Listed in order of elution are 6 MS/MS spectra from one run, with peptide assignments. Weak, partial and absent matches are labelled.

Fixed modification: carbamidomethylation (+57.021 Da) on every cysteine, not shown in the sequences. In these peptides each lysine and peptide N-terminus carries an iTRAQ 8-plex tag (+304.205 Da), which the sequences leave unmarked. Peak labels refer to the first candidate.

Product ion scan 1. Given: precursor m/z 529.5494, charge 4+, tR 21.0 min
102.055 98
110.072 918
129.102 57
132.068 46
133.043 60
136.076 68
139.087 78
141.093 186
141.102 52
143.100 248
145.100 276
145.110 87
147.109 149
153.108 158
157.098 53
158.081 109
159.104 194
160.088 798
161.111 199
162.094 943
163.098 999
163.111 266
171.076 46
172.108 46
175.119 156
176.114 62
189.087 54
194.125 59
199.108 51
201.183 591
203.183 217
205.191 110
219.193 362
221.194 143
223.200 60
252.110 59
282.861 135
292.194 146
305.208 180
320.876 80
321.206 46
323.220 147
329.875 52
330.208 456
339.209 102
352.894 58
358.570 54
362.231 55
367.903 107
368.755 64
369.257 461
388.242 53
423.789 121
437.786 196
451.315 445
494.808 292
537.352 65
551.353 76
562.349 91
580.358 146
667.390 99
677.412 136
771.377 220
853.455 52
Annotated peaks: y1 +K 451.315; y2 +E 580.358; y3 +S 667.390; y5 +GE 853.455; b1++ +K 369.257; b2++ +H 437.786; b2+++ 292.194; b3++ +N 494.808; b3+++ 330.208; b4++ +L 551.353; b4+++ 367.903; y2-H2O 562.349; Imm-E 102.055; Imm-H 110.072; Imm-C(cam) 133.043; intact tag 305.208
Interpretation: KHNLCGESEK via the M+1 peak
Estimated probability: 99%
Intensity explained: 31% | Source protein: Glutathione S-transferase Mu 2 (GSTM2, P28161) | Organism: Homo sapiens | Neutral mass: 2114.168 Da (M+1 peak) | Stretches of unproven order: G6-E7

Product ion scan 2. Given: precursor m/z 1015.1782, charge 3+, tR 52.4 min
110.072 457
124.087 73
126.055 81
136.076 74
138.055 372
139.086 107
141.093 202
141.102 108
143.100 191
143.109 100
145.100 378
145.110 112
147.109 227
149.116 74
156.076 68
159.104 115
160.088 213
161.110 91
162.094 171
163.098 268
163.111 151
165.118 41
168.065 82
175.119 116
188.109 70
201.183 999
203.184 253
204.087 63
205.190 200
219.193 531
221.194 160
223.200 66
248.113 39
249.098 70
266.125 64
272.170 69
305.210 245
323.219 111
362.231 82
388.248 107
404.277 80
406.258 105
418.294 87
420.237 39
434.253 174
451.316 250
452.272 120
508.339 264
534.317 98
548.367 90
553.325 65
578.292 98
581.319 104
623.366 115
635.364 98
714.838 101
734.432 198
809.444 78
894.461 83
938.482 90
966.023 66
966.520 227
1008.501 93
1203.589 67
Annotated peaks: y1 +K 451.316; y2 +G 508.339; y3 +D 623.366; y4 +W 809.444; y5 +E 938.482; y7 +HQ 1203.589; b1 +T 406.258; b2 +Q 534.317; b3 +T 635.364; b4 +V 734.432; b5 +C 894.461; b6 +N 1008.501; Imm-H 110.072; intact tag 305.210
Interpretation: TQTVCNFTDGALVQHQEWDGK via the M+1 peak
Estimated probability: 98%
Intensity explained: 23% | Neutral mass: 3042.513 Da (M+1 peak) | Stretches of unproven order: F7-Q14, H15-Q16

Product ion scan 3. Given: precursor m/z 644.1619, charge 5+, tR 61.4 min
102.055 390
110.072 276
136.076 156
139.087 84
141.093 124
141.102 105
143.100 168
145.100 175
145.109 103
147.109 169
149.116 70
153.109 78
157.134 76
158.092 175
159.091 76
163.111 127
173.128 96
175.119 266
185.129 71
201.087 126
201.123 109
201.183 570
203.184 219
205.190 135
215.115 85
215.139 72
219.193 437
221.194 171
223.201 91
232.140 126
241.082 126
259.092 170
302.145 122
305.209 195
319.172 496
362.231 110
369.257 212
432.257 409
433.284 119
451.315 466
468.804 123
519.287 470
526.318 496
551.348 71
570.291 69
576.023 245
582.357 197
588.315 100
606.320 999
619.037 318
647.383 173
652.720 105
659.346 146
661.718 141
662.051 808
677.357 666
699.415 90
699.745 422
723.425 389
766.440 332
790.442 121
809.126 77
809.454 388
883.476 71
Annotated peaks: y1 +R 175.119; y2 +G 232.140; y3 +S 319.172; y4 +L 432.257; y5 +S 519.287; y6 +S 606.320; y7 +A 677.357; y8 +L 790.442; b1++ +K 369.257; b2++ +Q 433.284; b3++ +A 468.804; b4++ +D 526.318; b6++ +LE 647.383; b7+++ +K 576.023; b8+++ +E 619.037; b9+++ +E 662.051; b10+++ +L 699.745; b11+++ +A 723.425; b12+++ +E 766.440; b13+++ +E 809.454; y1-NH3 158.092; y2-NH3 215.115; y3-NH3 302.145; y6-H2O 588.315; y7-H2O 659.346; int. LA-CO 157.134; int. SL-CO 173.128; int. LA 185.129; int. AE 201.087; int. SL 201.123; int. EE-H2O 241.082; int. EE 259.092; Imm-E 102.055
Interpretation: KQADLEKEELAEELASSLSGR via the M+1 peak
Estimated probability: 99%
Intensity explained: 65% | Source protein: Myosin-11 (MYH11, P35749) | Organism: Homo sapiens | Neutral mass: 3215.773 Da (M+1 peak) | Stretches of unproven order: L5-E6

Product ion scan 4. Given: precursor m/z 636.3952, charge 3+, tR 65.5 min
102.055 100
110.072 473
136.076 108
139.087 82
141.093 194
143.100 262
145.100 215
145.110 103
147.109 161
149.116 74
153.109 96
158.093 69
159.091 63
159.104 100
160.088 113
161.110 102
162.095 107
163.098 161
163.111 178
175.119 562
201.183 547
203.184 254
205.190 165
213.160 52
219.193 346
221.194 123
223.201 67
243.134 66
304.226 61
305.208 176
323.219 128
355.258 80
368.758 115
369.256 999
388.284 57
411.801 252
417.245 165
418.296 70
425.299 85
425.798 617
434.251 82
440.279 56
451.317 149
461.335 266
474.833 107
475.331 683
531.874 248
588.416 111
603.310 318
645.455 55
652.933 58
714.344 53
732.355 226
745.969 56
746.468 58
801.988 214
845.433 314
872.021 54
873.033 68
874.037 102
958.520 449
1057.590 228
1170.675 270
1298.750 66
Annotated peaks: nothing assigned
Interpretation: not identified
Neutral mass: 1906.164 Da

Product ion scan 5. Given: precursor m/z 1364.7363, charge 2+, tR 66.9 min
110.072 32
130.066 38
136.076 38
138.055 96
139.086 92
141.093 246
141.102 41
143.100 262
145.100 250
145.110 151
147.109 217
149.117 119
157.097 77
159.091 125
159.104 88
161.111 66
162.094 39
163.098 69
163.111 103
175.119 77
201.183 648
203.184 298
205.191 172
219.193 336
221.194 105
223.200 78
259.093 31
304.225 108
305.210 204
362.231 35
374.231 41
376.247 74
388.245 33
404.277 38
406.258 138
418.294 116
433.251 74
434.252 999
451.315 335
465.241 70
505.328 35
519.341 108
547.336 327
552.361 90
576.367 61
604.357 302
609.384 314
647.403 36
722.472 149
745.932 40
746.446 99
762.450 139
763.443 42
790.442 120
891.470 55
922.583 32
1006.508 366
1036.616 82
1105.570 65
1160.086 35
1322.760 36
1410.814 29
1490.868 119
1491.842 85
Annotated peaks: y1 +K 451.315; y2 +T 552.361; y3 +G 609.384; y4 +L 722.472; y6 +SI 922.583; y8 +GG 1036.616; y11 +TGQ 1322.760; b1 +E 434.252; b2 +I 547.336; b3 +G 604.357; b4 +W 790.442; b5 +T 891.470; b6 +D 1006.508; b7 +V 1105.570; a1 406.258; a2 519.341; a3 576.367; int. VG 157.097; Imm-W 159.091; intact tag 305.210
Interpretation: EIGWTDVGGWTGQGGSILGTK via the M+1 peak
Estimated probability: 99%
Intensity explained: 45% | Source protein: ATP-dependent 6-phosphofructokinase, platelet type (PFKP, Q01813) | Organism: Homo sapiens | Neutral mass: 2727.458 Da (M+1 peak) | Stretches of unproven order: G8-W10, T11-Q13, S16-I17

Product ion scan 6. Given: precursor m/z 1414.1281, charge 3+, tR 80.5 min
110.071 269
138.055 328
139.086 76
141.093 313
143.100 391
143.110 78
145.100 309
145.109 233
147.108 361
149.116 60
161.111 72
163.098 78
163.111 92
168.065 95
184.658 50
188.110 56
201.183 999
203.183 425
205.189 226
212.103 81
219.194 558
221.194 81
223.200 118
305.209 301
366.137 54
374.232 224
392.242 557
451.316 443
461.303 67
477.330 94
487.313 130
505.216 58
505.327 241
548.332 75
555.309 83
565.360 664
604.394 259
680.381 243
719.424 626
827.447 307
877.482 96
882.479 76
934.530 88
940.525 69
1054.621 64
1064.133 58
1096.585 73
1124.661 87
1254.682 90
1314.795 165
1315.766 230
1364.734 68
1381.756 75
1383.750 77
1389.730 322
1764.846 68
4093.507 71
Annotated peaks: y1 +K 451.316; y2 +N 565.360; y3 +D 680.381; y4 +F 827.447; y5 +I 940.525; y7 +AL 1124.661; y9 +QE 1381.756; b1 +S 392.242; b2 +I 505.327; b3 +V 604.394; b4 +D 719.424; b5 +Y 882.479; b6 +K 1314.795; y2-NH3 548.332; y9-NH3 1364.734; b2-H2O 487.313; a2 477.330; Imm-H 110.071; intact tag 305.209
Interpretation: SIVDYKPNLDLLEQQHQLIQEALIFDNK via the M+3 peak
Estimated probability: 75%
Alternatives: SIVDYKPN(deam)LDLLEQQHQLIQEALIFDNK via the M+2 peak, probability 10%
Source protein: Alpha-actinin-4 (ACTN4, O43707) | Organism: Homo sapiens | Neutral mass: 4239.362 Da (M+3 peak)

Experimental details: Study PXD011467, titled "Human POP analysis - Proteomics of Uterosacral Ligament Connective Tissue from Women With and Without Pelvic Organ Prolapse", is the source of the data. The biological source of the sample is Homo sapiens. The study looks for proteins that differ in uterosacral ligament connective tissue between women with pelvic organ prolapse and control women. Tissue from four prolapse patients and four controls was labelled with iTRAQ, and the labelled samples were pooled and analysed together; candidates were checked by western blot. Recorded for this sample: material: uterosacral ligament connective tissue. Enzyme: trypsin. The mass spectrometer was Q Exactive.